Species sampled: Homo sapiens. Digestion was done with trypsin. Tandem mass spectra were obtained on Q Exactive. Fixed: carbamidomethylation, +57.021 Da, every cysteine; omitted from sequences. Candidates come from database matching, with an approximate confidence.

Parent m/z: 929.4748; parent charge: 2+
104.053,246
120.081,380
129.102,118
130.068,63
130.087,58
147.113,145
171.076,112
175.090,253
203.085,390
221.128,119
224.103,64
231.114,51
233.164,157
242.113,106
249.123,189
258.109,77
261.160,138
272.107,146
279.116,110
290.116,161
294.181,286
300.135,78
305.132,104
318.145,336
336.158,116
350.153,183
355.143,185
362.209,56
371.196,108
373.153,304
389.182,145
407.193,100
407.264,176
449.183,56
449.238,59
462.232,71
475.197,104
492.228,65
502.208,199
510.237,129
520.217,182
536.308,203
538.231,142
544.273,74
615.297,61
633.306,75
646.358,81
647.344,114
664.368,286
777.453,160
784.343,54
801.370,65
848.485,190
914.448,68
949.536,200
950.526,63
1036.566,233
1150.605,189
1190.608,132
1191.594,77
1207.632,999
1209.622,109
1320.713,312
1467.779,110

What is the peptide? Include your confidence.
MASTFIGNSTAIQELFK 0.95

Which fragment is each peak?
104.053 is immonium M | 120.081 is immonium F | 129.102 is y1-H2O | 130.087 is y1-NH3 | 147.113 is y1 | 175.090 is a2 | 203.085 is b2 | 221.128 is int TF-CO | 231.114 is int TF-H2O | 233.164 is int FI-CO | 249.123 is int TF | 258.109 is int QE | 261.160 is int FI | 272.107 is b3-H2O | 290.116 is b3 | 294.181 is y2 | 362.209 is int TFI | 373.153 is b4-H2O | 407.193 is int ASTF | 407.264 is y3 | 449.238 is int STFI | 510.237 is a5 | 520.217 is b5-H2O | 536.308 is y4 | 538.231 is b5 | 633.306 is b6-H2O | 646.358 is y5-H2O | 647.344 is y5-NH3 | 664.368 is y5 | 777.453 is y6 | 848.485 is y7 | 949.536 is y8 | 1036.566 is y9 | 1150.605 is y10 | 1190.608 is y11-NH3 | 1207.632 is y11 | 1320.713 is y12 | 1467.779 is y13

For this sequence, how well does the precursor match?
The mass error is +0.4 ppm, as the calculated m/z is 929.4744.